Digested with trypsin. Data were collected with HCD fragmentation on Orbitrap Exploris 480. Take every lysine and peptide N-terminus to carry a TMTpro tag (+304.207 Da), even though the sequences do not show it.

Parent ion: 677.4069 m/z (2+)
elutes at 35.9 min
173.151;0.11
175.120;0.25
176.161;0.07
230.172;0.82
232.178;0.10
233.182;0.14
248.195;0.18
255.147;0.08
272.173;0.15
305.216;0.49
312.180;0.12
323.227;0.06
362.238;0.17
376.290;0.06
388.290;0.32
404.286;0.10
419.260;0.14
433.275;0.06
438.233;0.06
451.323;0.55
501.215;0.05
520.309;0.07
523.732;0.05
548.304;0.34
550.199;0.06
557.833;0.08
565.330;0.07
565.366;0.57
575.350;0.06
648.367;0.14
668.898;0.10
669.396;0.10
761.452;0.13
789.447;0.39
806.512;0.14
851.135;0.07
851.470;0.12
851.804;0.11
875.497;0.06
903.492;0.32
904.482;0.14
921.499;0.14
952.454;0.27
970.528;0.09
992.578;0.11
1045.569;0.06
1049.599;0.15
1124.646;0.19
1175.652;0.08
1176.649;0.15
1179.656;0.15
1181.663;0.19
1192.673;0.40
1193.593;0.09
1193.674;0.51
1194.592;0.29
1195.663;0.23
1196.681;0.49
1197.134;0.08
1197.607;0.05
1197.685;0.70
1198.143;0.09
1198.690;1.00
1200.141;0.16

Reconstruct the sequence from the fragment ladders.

With m/z 677.4069 and charge 2+, the precursor has a neutral mass of 1352.799 Da.

y ions: C-terminus first, starting mass water plus a proton (19.018):
y1 451.323: +432.305 = K(+304.21)
y2 565.366: +114.043 = N
y4 806.512: +241.146 = a gap, perhaps L/I + Q
y ion 992.578: +186.066 = a gap, perhaps W, or A + D, or E + G
The whole peptide (MH+) lies 361.23 above the last y ion, matching G with the terminal +304.21

b series (read from the N-terminus; start 1.007, a proton):
b1 362.238: +361.231 = G with the terminal +304.21
b2 419.260: +57.022 = G
b3 548.304: +129.044 = E
b5 789.447: +241.143 = a gap, perhaps L/I + Q
b6 903.492: +114.045 = N
Mass difference, last b ion to MH+ minus H2O: 432.30 = K(+304.21)

Result: GGE<241.143>NK, incomplete where a mass is shown.

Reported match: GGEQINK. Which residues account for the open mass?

241.143 = QI (calculated 241.143)
Its calculated mass is 1352.791 Da, and the precursor gives 1352.799.

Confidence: 90%
Fragment ions: cleaved tag at 305.216, b1 at 362.238, b2 at 419.260, y1 at 451.323, a3 at 520.309, b3 at 548.304, y2 at 565.366, precursor-17(2+) at 668.898, precursor-17(2+) 13C at 669.396, a5 at 761.452, b5 at 789.447, y4 at 806.512, a6 at 875.497, b6 at 903.492, y6 at 992.578